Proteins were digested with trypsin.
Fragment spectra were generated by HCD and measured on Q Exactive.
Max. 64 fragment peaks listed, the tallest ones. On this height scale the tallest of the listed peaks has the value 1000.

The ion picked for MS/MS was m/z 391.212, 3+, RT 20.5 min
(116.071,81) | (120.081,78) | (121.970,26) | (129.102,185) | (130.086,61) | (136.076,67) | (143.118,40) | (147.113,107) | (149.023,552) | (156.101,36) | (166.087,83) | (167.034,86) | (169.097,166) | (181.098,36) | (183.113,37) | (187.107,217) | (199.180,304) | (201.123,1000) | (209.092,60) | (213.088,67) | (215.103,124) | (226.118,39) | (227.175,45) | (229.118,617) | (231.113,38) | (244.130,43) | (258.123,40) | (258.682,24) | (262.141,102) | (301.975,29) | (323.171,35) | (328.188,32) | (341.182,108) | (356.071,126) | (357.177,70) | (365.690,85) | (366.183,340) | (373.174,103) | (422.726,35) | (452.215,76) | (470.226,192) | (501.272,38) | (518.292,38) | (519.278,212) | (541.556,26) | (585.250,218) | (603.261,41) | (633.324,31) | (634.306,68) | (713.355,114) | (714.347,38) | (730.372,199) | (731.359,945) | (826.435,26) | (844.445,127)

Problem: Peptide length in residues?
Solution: Residues: 10.

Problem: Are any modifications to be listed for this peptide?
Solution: Yes. Mods: deamidation on N9.

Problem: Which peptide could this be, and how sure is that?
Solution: VDIIPDKEN[Deamidated]K
How sure: almost certain
Not ruled out: none in contention

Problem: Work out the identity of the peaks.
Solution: 147.113 (y1); 262.141 (y2); 519.278 (y4); 634.306 (y5); 731.359 (y6); 366.183 (y6^2+); 844.445 (y7); 422.726 (y7^2+); 215.103 (b2); 328.188 (b3); 129.102 (y1-18); 130.086 (y1-17); 244.130 (y2-18); 373.174 (y3-18); 501.272 (y4-18); 713.355 (y6-18); 357.177 (y6-18^2+); 826.435 (y7-18); 187.107 (a2); 341.182 (int. PDK); 470.226 (int. PDKE); 585.250 (int. PDKEN[Deamidated])

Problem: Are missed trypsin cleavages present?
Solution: Missed cleavages: 1; C-terminal to K7.

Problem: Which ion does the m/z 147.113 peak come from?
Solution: At m/z 147.113 the ion is y1, which denotes the last residue (K), charge 1+.